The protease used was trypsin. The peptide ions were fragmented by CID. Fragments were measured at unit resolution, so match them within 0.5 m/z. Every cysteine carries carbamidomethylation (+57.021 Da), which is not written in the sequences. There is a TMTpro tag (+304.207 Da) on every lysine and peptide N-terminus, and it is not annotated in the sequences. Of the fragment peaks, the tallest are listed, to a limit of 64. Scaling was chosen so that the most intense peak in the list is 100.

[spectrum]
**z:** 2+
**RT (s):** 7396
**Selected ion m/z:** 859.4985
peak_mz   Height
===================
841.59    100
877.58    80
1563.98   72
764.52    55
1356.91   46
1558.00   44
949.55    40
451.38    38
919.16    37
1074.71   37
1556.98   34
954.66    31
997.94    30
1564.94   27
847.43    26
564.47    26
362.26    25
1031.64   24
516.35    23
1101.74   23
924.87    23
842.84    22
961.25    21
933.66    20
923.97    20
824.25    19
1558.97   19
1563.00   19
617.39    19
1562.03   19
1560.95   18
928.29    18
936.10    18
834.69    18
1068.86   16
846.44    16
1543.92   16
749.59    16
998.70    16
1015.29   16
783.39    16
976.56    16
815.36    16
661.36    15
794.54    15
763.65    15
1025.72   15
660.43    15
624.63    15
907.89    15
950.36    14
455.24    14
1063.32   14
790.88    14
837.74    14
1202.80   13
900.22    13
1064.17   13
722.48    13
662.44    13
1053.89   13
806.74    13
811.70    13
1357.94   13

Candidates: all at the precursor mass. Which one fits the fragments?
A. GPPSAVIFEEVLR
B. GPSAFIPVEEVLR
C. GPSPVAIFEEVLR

Answer: B
Matched ions (b and y): 5 for A, 11 for B and 6 for C.

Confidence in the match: confident
What each peak is: 516.35 y4+, 841.59 y7+, 954.66 y8+, 1101.74 y9+, 1356.91 y12+, 362.26 b1+, 617.39 b4+, 764.52 b5+, 877.58 b6+, 1202.80 b9+, 1543.92 b12+, 1357.94 y12+ isotope